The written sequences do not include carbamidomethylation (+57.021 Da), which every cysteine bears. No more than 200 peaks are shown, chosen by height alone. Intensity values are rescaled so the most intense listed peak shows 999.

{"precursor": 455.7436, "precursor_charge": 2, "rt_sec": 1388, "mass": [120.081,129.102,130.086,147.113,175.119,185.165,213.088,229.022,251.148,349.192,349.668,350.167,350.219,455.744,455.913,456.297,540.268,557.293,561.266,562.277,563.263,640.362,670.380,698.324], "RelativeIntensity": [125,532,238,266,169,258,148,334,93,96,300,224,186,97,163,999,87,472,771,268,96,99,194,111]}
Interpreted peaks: y1-H2O 129.102, y1-NH3 130.086, y1 147.113, a2 185.165, PD internal 213.088, LH internal 251.148, y3 349.192, y6^2 349.668, y6^2 13C 350.167, b3 350.219, precursor^2 455.744, y5 561.266, y6 698.324
Match: VLHPDMAK
Estimated probability: 98%
Formula: C40H67N11O11S | Calculated monoisotopic mass: 909.4742 Da | Intensity explained: 52% | Backbone bonds with an ion: 4 of 7 | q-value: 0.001 | Species: Homo sapiens | Neutral mass: 909.473 Da

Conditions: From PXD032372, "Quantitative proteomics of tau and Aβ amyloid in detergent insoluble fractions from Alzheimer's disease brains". The sample material stems from Homo sapiens. Sample conditions: material: frontal cortex; clinical group: Alzheimer's disease. enzyme=trypsin. The mass spectrometer used was Orbitrap Eclipse, with HCD as the fragmentation method.